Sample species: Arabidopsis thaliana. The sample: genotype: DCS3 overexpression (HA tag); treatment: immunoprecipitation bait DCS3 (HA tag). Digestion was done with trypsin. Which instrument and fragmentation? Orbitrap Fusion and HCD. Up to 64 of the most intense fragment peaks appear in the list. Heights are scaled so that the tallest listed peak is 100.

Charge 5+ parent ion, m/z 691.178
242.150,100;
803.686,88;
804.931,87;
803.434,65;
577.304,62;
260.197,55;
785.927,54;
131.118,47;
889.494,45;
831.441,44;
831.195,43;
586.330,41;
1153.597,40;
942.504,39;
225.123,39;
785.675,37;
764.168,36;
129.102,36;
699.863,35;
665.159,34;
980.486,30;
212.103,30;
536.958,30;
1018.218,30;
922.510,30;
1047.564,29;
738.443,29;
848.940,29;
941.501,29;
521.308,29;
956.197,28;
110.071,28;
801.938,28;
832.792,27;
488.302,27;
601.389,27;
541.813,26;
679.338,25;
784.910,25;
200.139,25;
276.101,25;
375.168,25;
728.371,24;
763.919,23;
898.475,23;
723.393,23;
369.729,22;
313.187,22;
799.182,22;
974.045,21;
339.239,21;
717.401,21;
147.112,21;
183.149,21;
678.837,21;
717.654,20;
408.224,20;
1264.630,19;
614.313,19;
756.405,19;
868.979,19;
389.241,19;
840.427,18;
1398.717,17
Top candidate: IQASGETVGLHHFKPIKPLGSGDTGSVHLVELK
Match confidence: secure, 99%
Modified residues: none; Chemical formula: C155H251N43O46; Cleavages seen: 18 of 32; Measured neutral mass: 3450.854 Da
Identified fragments: {"147.112": "y1", "260.197": "y2", "389.241": "y3", "488.302": "y4", "601.389": "y5", "738.443": "y6", "369.729": "y6(2+)", "541.813": "y10(2+)", "1398.717": "y14", "699.863": "y14(2+)", "756.405": "y15(2+)", "804.931": "y16(2+)", "536.958": "y16(3+)", "868.979": "y17(2+)", "974.045": "y19(2+)", "832.792": "y23(3+)", "889.494": "y25(3+)", "956.197": "y27(3+)", "1018.218": "y29(3+)", "242.150": "b2", "313.187": "b3", "922.510": "b17(2+)", "129.102": "y1-H2O", "225.123": "b2-NH3", "339.239": "internal KPI", "110.071": "Imm-H"}